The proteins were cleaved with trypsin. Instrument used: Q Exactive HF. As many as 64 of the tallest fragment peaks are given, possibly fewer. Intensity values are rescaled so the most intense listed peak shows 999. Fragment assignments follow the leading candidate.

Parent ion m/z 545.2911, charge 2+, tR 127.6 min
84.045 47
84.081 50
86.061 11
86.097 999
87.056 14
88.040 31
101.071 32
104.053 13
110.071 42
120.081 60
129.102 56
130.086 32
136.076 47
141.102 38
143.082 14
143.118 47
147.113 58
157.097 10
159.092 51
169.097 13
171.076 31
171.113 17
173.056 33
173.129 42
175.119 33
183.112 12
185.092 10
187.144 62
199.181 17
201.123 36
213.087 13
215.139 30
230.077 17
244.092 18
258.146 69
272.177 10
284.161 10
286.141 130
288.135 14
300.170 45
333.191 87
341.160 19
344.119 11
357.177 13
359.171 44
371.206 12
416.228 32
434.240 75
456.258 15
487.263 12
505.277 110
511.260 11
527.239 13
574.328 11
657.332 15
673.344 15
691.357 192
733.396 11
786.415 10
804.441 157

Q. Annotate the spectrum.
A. 147.113 [y1+ +K]; 333.191 [y2+ +W]; 434.240 [y3+ +T]; 505.277 [y4+ +A]; 691.357 [y5+ +W]; 804.441 [y6+ +I]; 173.056 [b2+ +DG]; 286.141 [b3+ +I]; 129.102 [y1-H2O+]; 130.086 [y1-NH3+]; 416.228 [y3-H2O+]; 487.263 [y4-H2O+]; 673.344 [y5-H2O+]; 88.040 [a1+]; 258.146 [a3+]; 143.118 [int GI-CO]; 171.113 [int GI]; 272.177 [int IW-CO]; 288.135 [int TW]; 300.170 [int IW]; 341.160 [int WAT-H2O]; 359.171 [int WAT]; 371.206 [int IWA]; 84.081 [imm(K-NH3)]; 86.097 [imm(L/I)]; 159.092 [imm(W)]

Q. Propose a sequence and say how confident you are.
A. DGIIWATWK, secure, 99%

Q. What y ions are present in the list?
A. y1, y2, y3, y4, y5 and y6.

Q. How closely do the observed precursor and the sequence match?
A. The calculated m/z equals 545.2900; accordingly, the error equals +2.0 ppm.

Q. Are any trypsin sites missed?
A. Zero.

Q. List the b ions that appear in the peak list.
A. b2 and b3.